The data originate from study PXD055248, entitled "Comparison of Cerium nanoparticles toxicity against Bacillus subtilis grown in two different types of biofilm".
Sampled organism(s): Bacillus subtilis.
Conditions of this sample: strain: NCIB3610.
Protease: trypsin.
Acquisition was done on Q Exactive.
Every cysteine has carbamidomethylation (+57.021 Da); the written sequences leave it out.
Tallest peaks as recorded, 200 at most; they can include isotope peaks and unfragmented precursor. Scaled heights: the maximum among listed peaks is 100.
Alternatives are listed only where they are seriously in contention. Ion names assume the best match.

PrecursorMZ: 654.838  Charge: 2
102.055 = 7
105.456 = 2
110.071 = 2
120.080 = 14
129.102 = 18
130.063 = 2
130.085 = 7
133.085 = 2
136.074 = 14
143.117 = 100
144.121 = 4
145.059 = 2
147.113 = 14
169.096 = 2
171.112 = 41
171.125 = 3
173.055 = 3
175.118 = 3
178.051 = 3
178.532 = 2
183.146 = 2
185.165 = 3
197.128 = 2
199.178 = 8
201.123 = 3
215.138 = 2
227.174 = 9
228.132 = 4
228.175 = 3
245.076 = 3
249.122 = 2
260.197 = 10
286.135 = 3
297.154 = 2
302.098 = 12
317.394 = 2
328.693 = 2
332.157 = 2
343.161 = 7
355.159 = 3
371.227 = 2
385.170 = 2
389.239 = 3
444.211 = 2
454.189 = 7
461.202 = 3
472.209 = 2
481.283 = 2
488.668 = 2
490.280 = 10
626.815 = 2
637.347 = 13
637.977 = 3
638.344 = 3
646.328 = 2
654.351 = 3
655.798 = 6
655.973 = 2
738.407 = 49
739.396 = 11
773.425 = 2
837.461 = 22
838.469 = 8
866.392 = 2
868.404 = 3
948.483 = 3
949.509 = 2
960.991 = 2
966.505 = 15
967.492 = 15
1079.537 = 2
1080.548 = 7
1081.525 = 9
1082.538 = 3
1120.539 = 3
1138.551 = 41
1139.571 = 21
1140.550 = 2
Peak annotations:
  102.06 imm(E)
  120.08 imm(F)
  129.10 y1-H2O
  130.09 y1-NH3
  143.12 a2
  144.12 a2 isotope
  145.06 int(GD-CO)
  147.11 y1
  171.11 b2
  173.06 int(GD)
  201.12 int(VT)
  228.13 b3
  245.08 int(DE)
  249.12 int(TF)
  260.20 y2
  302.10 int(GDE)
  343.16 b4
  371.23 y3-H2O
  389.24 y3
  454.19 b5-H2O
  472.21 b5
  490.28 y4
  637.35 y5
  638.34 y5 isotope
  646.33 prec-NH3^2+
  738.41 y6
  837.46 y7
  838.47 y7 isotope
  948.48 y8-H2O
  966.51 y8
  1081.53 y9
  1082.54 y9 isotope
  1120.54 y10-H2O
  1138.55 y10
Proposed peptide: GLGDEVTFTEIK, probability 99%
Formula: C58H93N13O21
Monoisotopic mass: 1307.6609 Da
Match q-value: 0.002
Source protein: ATP synthase gamma chain (atpG, P37810)
Termini: one end was not made by the enzyme
Residues whose order the peaks leave open: G1-L2